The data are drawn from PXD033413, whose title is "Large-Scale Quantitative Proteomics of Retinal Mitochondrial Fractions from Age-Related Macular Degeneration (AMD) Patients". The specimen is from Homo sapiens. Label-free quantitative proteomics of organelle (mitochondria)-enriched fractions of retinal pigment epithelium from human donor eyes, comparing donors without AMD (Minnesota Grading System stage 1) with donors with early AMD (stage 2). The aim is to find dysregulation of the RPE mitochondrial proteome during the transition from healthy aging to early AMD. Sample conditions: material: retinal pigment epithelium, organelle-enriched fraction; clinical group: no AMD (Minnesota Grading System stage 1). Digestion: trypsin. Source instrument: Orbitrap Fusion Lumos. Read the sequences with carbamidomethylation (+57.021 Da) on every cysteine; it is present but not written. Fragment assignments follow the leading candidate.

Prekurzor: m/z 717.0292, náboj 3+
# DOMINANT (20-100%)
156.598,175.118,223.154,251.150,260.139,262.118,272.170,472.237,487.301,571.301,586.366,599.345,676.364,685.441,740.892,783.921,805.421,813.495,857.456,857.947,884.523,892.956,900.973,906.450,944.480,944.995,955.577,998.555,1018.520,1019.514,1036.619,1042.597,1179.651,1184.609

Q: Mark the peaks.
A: y1 +R = 175.12; y2 +P = 272.17; y4 +SK = 487.30; y5 +V = 586.37; y6 +V = 685.44; y8 +GA = 813.50; y9 +A = 884.52; y10 +A = 955.58; y11 +S = 1042.60; y12 +H = 1179.65; y14(2+) +AT = 676.36; y16(2+) +SQ = 783.92; y17(2+) +F = 857.46; y18(2+) +S = 900.97; y19(2+) +S = 944.48; b3 +GGF = 262.12

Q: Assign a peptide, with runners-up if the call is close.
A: {"GGFSSFSQATHSAAGAVVSKPR": 0.99}

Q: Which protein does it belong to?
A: Transmembrane and coiled-coil domains protein 1 (TMCC1, O94876), residues 349 to 370.

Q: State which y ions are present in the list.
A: y1, y2, y4, y5, y6, y8, y9, y10, y11, y12, y14, y16, y17, y18 and y19.

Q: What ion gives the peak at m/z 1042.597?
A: m/z 1042.597 is labelled y11, which refers to the last 11 residues (SAAGAVVSKPR), charge 1+.